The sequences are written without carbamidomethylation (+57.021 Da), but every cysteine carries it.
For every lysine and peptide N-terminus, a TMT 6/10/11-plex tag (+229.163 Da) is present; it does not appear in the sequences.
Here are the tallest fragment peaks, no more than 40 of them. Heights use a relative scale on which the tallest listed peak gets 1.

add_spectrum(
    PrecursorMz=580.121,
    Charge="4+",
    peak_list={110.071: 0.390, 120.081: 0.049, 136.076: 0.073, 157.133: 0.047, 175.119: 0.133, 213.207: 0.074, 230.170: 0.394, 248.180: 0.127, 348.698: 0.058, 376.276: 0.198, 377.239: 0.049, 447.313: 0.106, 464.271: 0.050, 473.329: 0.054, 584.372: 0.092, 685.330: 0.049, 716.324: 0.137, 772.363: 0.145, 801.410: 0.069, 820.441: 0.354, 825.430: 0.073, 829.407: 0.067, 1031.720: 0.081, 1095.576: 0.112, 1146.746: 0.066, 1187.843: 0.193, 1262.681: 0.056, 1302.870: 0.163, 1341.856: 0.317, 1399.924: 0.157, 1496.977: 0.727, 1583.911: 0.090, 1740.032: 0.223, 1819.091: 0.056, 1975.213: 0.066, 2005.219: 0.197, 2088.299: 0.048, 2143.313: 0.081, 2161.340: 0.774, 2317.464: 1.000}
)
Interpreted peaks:
ion	m/z
tag ion	230.170
y1	376.276
y11	1975.213
p	2317.464
Putative peptide: IGQLSEKEIQKK (60%); or other (40%)
Precursor neutral mass: 2316.455 Da

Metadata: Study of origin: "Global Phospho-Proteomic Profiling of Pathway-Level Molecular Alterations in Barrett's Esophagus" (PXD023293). The material is from Homo sapiens. Experimental condition: material: esophageal biopsy; multiplexed: Barrett's esophagus, paired adjacent normal and non-Barrett's control biopsies. The peptides result from digestion with trypsin. The peptides were measured on Q Exactive HF-X. Multiply charged fragments may be listed at their singly charged m/z, since the data were charge-deconvoluted.